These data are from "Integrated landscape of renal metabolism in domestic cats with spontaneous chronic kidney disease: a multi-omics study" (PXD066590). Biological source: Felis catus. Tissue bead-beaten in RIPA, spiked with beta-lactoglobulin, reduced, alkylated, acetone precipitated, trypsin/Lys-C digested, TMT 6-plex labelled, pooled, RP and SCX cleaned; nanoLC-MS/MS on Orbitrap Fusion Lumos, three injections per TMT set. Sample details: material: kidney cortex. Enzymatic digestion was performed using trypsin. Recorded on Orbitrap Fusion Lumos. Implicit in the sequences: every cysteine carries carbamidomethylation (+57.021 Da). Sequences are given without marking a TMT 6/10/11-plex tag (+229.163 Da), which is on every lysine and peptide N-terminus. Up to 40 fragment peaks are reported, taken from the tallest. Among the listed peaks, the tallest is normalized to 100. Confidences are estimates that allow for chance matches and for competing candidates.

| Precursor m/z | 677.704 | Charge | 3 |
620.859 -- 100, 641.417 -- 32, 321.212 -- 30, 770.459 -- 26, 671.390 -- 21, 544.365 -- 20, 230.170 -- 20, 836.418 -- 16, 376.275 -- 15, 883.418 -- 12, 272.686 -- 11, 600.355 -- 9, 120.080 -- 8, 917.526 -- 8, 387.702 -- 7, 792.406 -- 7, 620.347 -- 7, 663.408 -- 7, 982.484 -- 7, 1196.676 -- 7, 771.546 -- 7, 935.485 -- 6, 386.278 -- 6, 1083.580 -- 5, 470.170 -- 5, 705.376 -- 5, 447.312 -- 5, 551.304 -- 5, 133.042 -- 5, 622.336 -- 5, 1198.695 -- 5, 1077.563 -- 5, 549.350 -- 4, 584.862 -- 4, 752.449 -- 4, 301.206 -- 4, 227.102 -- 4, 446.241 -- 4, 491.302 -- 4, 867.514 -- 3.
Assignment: QELAVFCSPEPPAK
Estimated confidence: confident
Intensity explained: 49% | Backbone bonds with an ion: 10 of 13 | Protein match: Talin 1 (TLN1, A0ABI7X3Y4) | Taxon: Felis catus | Residues whose order the peaks leave open: Q1-L3, P9-E10
Ion assignments: [(120.08, "imm. F"), (133.04, "imm. C(cam)"), (227.10, "PE internal"), (230.17, "whole tag"), (272.69, "y3++"), (321.21, "y4++"), (376.28, "y1"), (447.31, "y2"), (544.37, "y3"), (600.36, "b3"), (641.42, "y4"), (671.39, "b4"), (752.45, "b5-H2O"), (770.46, "b5"), (867.51, "y6"), (917.53, "b6"), (1077.56, "b7")]